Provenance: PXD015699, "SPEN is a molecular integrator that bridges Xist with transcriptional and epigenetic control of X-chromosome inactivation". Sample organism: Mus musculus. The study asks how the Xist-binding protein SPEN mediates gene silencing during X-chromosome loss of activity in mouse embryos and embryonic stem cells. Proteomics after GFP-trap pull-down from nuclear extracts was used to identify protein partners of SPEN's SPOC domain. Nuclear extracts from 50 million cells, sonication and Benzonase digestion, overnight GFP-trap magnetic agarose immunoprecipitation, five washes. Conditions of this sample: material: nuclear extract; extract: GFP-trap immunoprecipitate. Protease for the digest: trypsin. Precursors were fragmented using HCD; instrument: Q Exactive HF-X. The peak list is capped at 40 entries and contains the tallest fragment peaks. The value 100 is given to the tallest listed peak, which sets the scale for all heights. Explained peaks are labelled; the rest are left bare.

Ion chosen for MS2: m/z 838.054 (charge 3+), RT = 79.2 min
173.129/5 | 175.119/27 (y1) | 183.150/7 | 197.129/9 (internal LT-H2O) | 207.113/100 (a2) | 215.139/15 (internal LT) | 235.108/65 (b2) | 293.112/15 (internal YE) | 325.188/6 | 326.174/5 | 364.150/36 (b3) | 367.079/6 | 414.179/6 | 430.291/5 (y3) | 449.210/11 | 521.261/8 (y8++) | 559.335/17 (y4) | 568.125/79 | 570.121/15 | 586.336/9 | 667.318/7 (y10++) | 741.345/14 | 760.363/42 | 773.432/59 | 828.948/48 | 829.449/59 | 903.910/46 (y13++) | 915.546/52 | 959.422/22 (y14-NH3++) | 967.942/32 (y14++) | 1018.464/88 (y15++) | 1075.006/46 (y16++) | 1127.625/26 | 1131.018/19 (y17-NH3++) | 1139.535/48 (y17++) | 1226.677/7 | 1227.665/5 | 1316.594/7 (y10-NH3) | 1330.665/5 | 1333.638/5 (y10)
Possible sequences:
1) AYELTQYYFYEYGFDEVRR | 99%
PTMs: none; Molecular formula: C119H158N26O35; Explained intensity: 57%; Cleavages seen: 10 of 18; Source protein: Protein TASOR (Tasor, Q69ZR9); Location: 289-307; Taxon: Mus musculus; Order taken from the database: A1-Y2, Y7-F9, Y10-E11, Y12-D15, V17-R18